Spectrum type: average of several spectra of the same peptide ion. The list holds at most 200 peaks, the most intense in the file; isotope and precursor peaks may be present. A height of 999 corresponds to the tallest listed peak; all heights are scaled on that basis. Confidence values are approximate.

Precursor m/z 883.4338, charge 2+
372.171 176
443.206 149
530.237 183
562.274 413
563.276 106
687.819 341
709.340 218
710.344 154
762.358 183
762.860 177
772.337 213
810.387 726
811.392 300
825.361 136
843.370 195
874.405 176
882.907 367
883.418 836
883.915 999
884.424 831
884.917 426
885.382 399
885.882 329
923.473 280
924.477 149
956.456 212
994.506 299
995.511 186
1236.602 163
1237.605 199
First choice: EIEASGGQAITFGGDVSK
Confidence in the match: 0.99
Elemental formula: C75H120N20O29 | Intensity explained: 83% | Cleavages seen: 9 of 17
Fragment matches:
* 562.274 = y6
* 709.340 = y7
* 810.387 = y8
* 923.473 = y9
* 994.506 = y10
* 1236.602 = y13
* 762.358 = y16 2+
* 372.171 = b3
* 443.206 = b4
* 530.237 = b5
* 772.337 = b8
* 843.370 = b9
* 956.456 = b10
* 825.361 = b9-H2O
* 883.418 = prec 2+
* 563.276 = y6 13C
* 710.344 = y7 13C
* 762.860 = y16 2+ 13C
* 811.392 = y8 13C
* 883.915 = prec 2+ 13C
* 884.424 = prec 2+ 13C2
* 884.917 = prec 2+ 13C3
* 924.477 = y9 13C
* 995.511 = y10 13C
* 1237.605 = y13 13C

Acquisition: Origin (species): Zea mays. Fragmentation mode: CID.